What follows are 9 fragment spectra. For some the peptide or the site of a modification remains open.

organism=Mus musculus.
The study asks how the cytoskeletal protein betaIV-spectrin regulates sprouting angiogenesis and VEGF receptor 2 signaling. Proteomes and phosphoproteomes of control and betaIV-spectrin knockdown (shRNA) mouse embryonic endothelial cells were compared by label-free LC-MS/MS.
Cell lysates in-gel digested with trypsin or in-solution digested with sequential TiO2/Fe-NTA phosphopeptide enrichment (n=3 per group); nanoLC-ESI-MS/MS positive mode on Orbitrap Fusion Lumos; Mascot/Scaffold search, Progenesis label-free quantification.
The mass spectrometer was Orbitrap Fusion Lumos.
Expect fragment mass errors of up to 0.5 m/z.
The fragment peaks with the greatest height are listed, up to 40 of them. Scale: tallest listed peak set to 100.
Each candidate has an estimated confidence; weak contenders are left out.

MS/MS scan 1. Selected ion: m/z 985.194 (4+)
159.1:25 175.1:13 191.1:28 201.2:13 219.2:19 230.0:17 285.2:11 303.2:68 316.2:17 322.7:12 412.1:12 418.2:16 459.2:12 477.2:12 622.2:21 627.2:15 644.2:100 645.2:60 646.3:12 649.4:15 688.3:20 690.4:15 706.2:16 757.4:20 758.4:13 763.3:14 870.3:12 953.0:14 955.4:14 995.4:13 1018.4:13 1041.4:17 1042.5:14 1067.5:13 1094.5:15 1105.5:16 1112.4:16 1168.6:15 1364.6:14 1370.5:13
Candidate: none found

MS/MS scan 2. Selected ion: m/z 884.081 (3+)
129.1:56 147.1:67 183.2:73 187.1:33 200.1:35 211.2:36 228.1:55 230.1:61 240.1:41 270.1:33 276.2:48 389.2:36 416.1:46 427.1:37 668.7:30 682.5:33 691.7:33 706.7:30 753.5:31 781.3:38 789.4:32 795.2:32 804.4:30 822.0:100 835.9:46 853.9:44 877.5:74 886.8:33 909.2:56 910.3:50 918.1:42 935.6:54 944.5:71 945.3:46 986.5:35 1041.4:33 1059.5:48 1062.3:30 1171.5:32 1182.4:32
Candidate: not identified

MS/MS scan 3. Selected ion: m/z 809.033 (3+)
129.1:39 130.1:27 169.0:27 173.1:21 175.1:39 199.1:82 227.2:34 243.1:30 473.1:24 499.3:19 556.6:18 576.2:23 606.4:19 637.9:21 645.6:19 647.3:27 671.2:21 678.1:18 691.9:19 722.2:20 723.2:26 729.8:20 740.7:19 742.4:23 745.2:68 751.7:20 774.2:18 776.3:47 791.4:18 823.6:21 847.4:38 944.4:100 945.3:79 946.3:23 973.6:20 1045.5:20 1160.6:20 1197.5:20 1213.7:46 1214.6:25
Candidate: no reliable match

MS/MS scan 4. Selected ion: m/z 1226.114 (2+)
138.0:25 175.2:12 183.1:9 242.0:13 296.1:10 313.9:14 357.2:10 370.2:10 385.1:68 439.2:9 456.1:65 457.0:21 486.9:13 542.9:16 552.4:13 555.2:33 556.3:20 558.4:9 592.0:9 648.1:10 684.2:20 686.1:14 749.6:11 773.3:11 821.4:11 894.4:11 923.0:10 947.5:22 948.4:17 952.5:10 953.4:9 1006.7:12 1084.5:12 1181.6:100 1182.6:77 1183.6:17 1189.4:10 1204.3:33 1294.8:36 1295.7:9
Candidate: [Gln->pyro-Glu]-QSDAAVEEETILPHSSSVAEVLR selected as M+1 - very high
Molecular formula: C104H168N28O40; Order taken from the database: Q1-D3, E8-I11, S17-L22
Peak annotations:
138.0 25 ?
175.2 12 y1
183.1 9 ?
242.0 13 ?
296.1 10 b3-H2O
313.9 14 b3
357.2 10 a4
370.2 10 y3-NH3
385.1 68 b4
439.2 9 b5-NH3
456.1 65 b5
457.0 21 b5 M+1
486.9 13 ?
542.9 16 ?
552.4 13 ?
555.2 33 b6
556.3 20 ?
558.4 9 ?
592.0 9 ?
648.1 10 y12(2+)
684.2 20 b7
686.1 14 ?
749.6 11 ?
773.3 11 y7
821.4 11 ?
894.4 11 ?
923.0 10 ?
947.5 22 y9
948.4 17 y9 M+1
952.5 10 ?
953.4 9 ?
1006.7 12 ?
1084.5 12 y10
1181.6 100 y11
1182.6 77 y11 M+1
1183.6 17 ?
1189.4 10 ?
1204.3 33 ?
1294.8 36 y12
1295.7 9 y12 M+1

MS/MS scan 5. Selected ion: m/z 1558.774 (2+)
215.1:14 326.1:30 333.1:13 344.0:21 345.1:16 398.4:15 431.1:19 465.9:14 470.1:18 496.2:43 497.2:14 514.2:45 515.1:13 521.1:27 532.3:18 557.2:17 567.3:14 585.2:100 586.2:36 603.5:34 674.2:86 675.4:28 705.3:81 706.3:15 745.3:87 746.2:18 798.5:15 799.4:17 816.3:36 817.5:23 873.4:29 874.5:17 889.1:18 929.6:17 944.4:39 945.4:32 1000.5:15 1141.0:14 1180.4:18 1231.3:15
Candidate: no confident match

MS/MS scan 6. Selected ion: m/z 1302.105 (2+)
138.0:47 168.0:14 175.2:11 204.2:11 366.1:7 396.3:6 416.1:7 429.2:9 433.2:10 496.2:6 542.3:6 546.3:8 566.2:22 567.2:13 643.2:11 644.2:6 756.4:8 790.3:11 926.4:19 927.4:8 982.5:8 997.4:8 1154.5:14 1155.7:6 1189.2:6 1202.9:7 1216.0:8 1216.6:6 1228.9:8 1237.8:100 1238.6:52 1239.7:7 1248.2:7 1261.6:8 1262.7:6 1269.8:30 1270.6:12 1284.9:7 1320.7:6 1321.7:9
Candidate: unassigned

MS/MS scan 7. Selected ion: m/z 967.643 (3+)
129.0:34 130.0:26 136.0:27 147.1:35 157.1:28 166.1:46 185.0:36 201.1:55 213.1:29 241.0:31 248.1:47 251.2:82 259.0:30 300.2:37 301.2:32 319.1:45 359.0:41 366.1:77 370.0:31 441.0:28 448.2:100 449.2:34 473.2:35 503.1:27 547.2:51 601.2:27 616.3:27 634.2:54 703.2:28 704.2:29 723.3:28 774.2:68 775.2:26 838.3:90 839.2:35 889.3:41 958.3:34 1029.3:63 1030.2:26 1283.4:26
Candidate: not identified

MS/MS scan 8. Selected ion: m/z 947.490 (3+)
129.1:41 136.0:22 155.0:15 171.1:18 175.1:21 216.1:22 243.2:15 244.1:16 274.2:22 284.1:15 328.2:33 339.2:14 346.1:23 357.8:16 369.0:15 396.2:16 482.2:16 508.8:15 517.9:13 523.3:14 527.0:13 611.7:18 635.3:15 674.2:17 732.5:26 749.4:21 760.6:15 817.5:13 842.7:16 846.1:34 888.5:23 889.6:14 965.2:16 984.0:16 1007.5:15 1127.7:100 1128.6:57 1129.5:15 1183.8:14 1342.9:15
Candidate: unassigned

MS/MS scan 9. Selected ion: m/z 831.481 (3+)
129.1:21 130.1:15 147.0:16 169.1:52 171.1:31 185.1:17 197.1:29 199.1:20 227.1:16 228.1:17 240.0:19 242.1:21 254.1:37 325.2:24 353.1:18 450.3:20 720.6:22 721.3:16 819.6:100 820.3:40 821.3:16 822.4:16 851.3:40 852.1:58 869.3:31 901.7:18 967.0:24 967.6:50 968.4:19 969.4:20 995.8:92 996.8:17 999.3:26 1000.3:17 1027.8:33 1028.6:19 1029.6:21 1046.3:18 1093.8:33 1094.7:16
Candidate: unassigned